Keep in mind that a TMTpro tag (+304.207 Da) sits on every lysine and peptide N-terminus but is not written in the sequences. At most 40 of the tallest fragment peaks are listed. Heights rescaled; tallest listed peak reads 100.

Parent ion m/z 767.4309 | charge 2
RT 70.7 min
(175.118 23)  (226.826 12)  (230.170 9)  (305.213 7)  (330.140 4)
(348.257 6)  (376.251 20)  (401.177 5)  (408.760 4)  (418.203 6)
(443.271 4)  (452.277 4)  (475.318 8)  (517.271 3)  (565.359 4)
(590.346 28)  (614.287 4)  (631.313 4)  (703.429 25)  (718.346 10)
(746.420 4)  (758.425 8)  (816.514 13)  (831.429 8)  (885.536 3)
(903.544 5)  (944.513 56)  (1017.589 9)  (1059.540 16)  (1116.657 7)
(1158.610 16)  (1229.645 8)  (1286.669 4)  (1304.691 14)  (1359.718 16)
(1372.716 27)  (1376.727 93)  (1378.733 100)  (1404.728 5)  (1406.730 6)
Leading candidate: AVDLISNVAGDR - secure
Chemical formula: C59[13C]7H113N17[15N]2O22 | Monoisotopic mass: 1532.8483 Da | Precursor error: -0.7 ppm | Share of listed intensity explained: 49% | Backbone bonds with an ion: 9 of 11 | Observed mass: 1532.847 Da | Order not shown by the fragments: A9-D11
Peak annotations:
m/z 944.513: y9
m/z 590.346: b3
m/z 703.429: b4
m/z 175.118: y1
m/z 376.251: b1
m/z 1158.610: y11
m/z 1059.540: y10
m/z 816.514: b5
m/z 718.346: y7
m/z 1017.589: b7
m/z 758.425: precursor-H2O 2+
m/z 831.429: y8
m/z 475.318: b2
m/z 305.213: intact tag
m/z 1116.657: b8
m/z 348.257: a1
m/z 418.203: y4
m/z 401.177: y4-NH3
m/z 903.544: b6
m/z 330.140: y3-NH3
m/z 614.287: y6-NH3
m/z 631.313: y6
m/z 885.536: b6-H2O
m/z 517.271: y5

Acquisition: Enzymatic digestion was performed using trypsin. MS instrument: Orbitrap Fusion Lumos.